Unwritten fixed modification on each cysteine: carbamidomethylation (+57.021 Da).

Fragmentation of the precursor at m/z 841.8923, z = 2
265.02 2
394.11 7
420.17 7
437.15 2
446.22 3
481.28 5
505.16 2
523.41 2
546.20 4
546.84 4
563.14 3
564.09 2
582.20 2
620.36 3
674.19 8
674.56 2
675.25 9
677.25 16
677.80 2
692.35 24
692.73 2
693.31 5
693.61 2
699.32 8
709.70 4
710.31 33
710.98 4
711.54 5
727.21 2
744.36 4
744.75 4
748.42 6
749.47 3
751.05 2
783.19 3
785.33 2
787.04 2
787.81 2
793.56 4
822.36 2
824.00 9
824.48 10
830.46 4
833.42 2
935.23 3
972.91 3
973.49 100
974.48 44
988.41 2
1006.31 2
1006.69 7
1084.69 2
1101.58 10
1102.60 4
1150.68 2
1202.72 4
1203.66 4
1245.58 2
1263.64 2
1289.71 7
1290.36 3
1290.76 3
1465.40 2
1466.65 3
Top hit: TYESTQPQAGSLSDAK
Posterior probability: 0.99
Modifications: none; Theoretical neutral mass: 1681.7795 Da; Mass error: -5.6 ppm; Order taken from the database: T1-E3, P7-Q8, S13-K16
Ion assignments: b(3) at 394.11 | y(4) at 420.17 | b(4) at 481.28 | b(5) at 582.20 | y(6) at 620.36 | y(7) at 677.25 | b(6)-H2O at 692.35 | b(6) at 710.31 | y(8) at 748.42 | y(8) isotope at 749.47 | y(10) at 973.49 | y(10) isotope at 974.48 | b(9)-H2O at 988.41 | b(9) at 1006.31 | y(11)-NH3 at 1084.69 | y(11) at 1101.58 | y(11) isotope at 1102.60 | b(11) at 1150.68 | y(12) at 1202.72 | y(12) isotope at 1203.66 | b(12)-H2O at 1245.58 | b(12) at 1263.64 | y(13) at 1289.71

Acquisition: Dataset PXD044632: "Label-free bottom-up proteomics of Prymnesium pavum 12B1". Sample organism: Prymnesium parvum. Experimental condition: strain: 12B1; material: lyophilized cell pellet; extract: tryptic peptides (urea/SDS lysate). The protease here was trypsin. Instrument: Orbitrap Fusion, CID. Low-resolution MS/MS; allow 0.5 m/z on fragment masses.